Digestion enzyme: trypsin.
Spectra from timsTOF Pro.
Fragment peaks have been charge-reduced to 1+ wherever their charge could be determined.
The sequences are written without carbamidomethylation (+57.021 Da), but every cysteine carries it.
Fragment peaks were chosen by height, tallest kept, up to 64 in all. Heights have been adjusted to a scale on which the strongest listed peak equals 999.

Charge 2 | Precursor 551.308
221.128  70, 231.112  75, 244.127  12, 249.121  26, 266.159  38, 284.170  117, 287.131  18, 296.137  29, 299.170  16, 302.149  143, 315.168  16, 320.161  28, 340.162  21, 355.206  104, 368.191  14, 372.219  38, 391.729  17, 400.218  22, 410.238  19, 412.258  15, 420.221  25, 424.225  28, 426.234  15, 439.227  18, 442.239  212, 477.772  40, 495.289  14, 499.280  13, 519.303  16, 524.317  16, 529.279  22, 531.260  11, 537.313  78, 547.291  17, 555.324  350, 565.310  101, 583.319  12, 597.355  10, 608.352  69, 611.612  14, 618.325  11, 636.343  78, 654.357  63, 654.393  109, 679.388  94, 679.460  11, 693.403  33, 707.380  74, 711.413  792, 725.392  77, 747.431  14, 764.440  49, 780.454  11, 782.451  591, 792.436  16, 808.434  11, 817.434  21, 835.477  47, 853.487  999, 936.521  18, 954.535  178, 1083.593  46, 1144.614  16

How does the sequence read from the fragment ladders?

From precursor m/z 551.308 and charge 2+, the neutral mass comes to 1100.601 Da.

y-ion series, C-terminus onward, starting at 19.018 (water plus a proton):
y2 284.170: +265.152 = maybe H + K; order not shown
y3 355.206: +71.036 = A
y4 442.239: +87.033 = S
y5 555.324: +113.085 = L/I
y6 654.393: +99.069 = V
y7 711.413: +57.020 = G
y8 782.451: +71.038 = A
y9 853.487: +71.036 = A
y10 954.535: +101.048 = T
MH+ exceeds the last y ion by 147.07, corresponding to F

b ions: N-terminus first, starting mass one proton (1.007):
b2 249.121: +248.114 = maybe F + T; order not shown
b3 320.161: +71.040 = A
b(n) 547.291: +227.130 = maybe A + R, or L/I + N, or Q + V; order not shown

The steps fix FTAAGVLSA<265.152>, where a mass stands for residues that they leave open. Mass does not tell L from I, so L stands for either.

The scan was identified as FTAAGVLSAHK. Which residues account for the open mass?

HK accounts for the 265.152 gap (calc. 265.154).
Whole peptide: calculated 1100.598 Da, measured 1100.601.

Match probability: 0.99
Explained peaks:
221.128  a2
231.112  b2-H2O
244.127  int(TAA)
249.121  b2
266.159  y2-H2O
284.170  y2
296.137  int(SAH)
299.170  int(AAGV)
302.149  b3-H2O
320.161  b3
355.206  y3
391.729  y8++
424.225  y4-H2O
442.239  y4
477.772  y10++
529.279  b6-H2O
537.313  y5-H2O
547.291  b6
555.324  y5
654.393  y6
693.403  y7-H2O
711.413  y7
764.440  y8-H2O
782.451  y8
835.477  y9-H2O
853.487  y9
936.521  y10-H2O
954.535  y10